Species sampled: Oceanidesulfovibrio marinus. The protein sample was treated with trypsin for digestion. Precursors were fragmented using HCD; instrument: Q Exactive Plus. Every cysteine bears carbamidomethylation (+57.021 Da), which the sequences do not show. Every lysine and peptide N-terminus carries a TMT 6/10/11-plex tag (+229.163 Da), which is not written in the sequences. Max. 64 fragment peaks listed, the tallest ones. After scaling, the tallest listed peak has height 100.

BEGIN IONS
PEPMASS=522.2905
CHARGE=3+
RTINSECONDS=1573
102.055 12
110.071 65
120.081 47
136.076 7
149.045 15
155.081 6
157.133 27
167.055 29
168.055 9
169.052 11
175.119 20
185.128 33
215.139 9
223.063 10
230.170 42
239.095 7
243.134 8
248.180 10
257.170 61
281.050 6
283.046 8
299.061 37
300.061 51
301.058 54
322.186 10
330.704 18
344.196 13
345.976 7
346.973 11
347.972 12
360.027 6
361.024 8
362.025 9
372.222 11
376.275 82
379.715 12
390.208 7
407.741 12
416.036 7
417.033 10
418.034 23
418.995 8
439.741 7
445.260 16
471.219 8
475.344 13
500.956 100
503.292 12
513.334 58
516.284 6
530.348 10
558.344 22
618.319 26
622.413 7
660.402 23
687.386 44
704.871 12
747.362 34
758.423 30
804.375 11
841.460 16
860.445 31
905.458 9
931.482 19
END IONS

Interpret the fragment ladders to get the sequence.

The 3+ precursor ion, m/z 522.2905, has neutral mass 1563.850 Da.

y series read C-terminus first; origin at water plus a proton (19.018):
y1 376.275: +357.257 = K(+229.16)
y2 513.334: +137.059 = H
y3 660.402: +147.068 = F
Taking the last y ion from MH+ leaves 904.45 = an unresolved gap

Reading the b ions from the N-terminus, with a proton (1.007) as the start:
b ion 445.260: +444.253 = a gap that fits N + T, or Q + S, after taking off the terminal +229.16 (order open)
b ion 558.344: +113.084 = L/I
b ion 687.386: +129.042 = E
b ion 758.423: +71.037 = A
b ion 905.458: +147.035 = M(+15.99)
Interval from the last b ion to the full peptide (MH+ less H2O): 641.39 = an unresolved gap

These singly charged ions give only part of the sequence: <gap 444.253>LEAM(ox)FHK. L is written for L/I.

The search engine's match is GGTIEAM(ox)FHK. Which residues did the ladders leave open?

444.253 Da is (tmt)-GGT, whose residues add up to 444.254.
The peptide's calculated mass is 1563.848 Da.

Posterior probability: 99%
Peaks accounted for: immonium E 102.055 | immonium H 110.071 | immonium F 120.081 | cleaved tag 230.170 | y2++ 257.170 | y3++ 330.704 | y1 376.275 | y5-CH4SO++ 407.741 | y5++ 439.741 | b3 445.260 | p-CH4SO+++ 500.956 | y2 513.334 | p-H2O+++ 516.284 | a4 530.348 | b4 558.344 | y3 660.402 | b5 687.386 | b6 758.423 | b7-CH4SO 841.460 | b7 905.458